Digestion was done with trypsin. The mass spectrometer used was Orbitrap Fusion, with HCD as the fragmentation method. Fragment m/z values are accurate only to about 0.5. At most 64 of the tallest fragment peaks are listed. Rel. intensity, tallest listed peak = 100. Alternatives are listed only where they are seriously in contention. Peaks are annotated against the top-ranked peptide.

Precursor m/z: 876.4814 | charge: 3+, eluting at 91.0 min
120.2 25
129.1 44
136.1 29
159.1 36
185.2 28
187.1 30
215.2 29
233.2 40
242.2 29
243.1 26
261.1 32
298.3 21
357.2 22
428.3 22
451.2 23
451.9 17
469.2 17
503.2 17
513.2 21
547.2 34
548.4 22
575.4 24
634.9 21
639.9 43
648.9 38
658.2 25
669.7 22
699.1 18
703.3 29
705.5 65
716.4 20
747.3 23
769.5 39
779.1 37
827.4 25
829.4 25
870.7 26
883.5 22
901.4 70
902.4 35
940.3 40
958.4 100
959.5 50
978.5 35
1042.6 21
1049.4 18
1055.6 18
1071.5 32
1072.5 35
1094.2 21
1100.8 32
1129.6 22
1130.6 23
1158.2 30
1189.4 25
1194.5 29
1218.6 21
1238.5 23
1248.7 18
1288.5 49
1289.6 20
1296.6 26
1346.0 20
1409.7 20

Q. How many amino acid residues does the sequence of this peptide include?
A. 26 residues long.

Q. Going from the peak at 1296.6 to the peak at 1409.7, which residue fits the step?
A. Spacing 113.1 -> leucine or isoleucine (L/I), residue mass 113.1.

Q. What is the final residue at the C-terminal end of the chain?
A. L/I = leucine or isoleucine.

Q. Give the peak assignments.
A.
261.1,y2
547.2,y5
703.3,y7
901.4,y9
451.2,y9++
958.4,y10
1071.5,y11
1218.6,y12
1100.8,y21++
1158.2,y22++
129.1,b2
242.2,b3
503.2,b10++
575.4,b12++
1296.6,b13
648.9,b13++
1409.7,b14
705.5,b14++
779.1,b15++
1248.7,b25++
883.5,y9-H2O
639.9,b13-H2O++
870.7,p-H2O+++
902.4,y9 13C
959.5,y10 13C

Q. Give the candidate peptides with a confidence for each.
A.
1. AGLADPNRPIGSFLFLGPTGVGKTEL (prob. 0.99)